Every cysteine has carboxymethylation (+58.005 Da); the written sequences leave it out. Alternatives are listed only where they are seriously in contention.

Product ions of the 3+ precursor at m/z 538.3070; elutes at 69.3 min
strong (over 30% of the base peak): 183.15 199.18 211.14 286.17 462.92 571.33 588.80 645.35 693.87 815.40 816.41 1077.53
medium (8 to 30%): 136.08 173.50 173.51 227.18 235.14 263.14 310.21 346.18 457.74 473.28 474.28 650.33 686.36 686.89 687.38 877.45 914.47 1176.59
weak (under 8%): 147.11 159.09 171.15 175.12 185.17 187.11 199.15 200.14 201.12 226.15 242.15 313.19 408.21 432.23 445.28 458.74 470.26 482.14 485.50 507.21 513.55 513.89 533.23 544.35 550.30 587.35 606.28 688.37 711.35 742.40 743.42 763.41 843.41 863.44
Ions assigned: y1 +R 175.12; y3 +GN 346.18; y4 +K 474.28; y5 +P 571.33; y5^2 286.17; y6 +D 686.36; y7 +E 815.40; y7^2 408.21; y8 +V 914.47; y8^2 457.74; y9 +Y 1077.53; y10 +V 1176.59; y10^2 588.80; y11^2 +L 645.35; y12^2 +P 693.87; y12^3 462.92; b2 +LI 227.18; a2 199.18; int IP-28 183.15; int IP 211.14; int PK 226.15; int VY-28 235.14; int VY 263.14; int PLV 310.21; int PLVY 473.28; int YVED 507.21; Y immonium 136.08
Match: LIPLVYVEDPKGNR
How sure: 0.99
PTMs: none | Elemental formula: C74H121N19O21 | Mass error: +0.5 ppm | Intensity explained: 75% | Backbone bonds with an ion: 11 of 13 | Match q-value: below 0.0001 | Measured neutral mass: 1611.899 Da | Stretches of unproven order: G12-N13

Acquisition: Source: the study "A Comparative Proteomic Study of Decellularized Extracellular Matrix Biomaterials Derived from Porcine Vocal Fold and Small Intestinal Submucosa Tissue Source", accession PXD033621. Biological source: Sus scrofa. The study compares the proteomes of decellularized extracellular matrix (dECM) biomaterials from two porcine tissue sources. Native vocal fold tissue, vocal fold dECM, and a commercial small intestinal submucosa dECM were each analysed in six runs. Experimental condition: material: vocal fold; treatment: native (not decellularized). Proteins were cut into peptides with trypsin. Spectrometer: Orbitrap Fusion.